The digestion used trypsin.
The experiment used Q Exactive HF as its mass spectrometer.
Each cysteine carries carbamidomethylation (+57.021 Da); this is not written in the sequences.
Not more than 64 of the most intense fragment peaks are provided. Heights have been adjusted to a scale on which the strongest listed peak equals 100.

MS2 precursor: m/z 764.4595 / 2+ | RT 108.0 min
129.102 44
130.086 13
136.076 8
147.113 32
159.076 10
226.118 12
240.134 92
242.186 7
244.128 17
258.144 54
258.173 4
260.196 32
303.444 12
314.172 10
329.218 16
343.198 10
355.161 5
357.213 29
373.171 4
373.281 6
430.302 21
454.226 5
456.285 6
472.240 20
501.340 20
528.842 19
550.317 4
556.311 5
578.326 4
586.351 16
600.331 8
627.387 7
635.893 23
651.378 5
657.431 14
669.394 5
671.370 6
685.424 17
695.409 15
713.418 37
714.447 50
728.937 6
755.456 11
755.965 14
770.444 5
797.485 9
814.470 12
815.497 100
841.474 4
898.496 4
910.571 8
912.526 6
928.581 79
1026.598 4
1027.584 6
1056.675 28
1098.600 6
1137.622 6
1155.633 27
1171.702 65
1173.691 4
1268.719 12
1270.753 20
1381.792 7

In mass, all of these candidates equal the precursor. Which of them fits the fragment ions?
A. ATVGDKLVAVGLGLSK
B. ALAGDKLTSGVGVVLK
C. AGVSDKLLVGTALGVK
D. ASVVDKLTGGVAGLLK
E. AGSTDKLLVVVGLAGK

Candidate D. How many b and y ions match? 3 for A, 8 for B, 4 for C, 28 for D and 4 for E.

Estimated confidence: 99%
Identified fragments: {"147.113": "y1", "260.196": "y2", "373.281": "y3", "430.302": "y4", "501.340": "y5", "657.431": "y7", "714.447": "y8", "815.497": "y9", "928.581": "y10", "1056.675": "y11", "528.842": "y11++", "1171.702": "y12", "586.351": "y12++", "635.893": "y13++", "685.424": "y14++", "728.937": "y15++", "159.076": "b2", "258.144": "b3", "357.213": "b4", "472.240": "b5", "600.331": "b6", "713.418": "b7", "814.470": "b8", "1027.584": "b11", "1155.633": "b13", "578.326": "b13++", "1268.719": "b14", "1381.792": "b15", "129.102": "y1-H2O", "130.086": "y1-NH3", "242.186": "y2-H2O", "797.485": "y9-H2O", "910.571": "y10-H2O", "456.285": "y10-NH3++", "240.134": "b3-H2O", "454.226": "b5-H2O", "695.409": "b7-H2O", "1137.622": "b13-H2O", "329.218": "a4", "755.456": "parent-H2O++", "244.128": "int. DK", "314.172": "int. VVD", "343.198": "int. VDK"}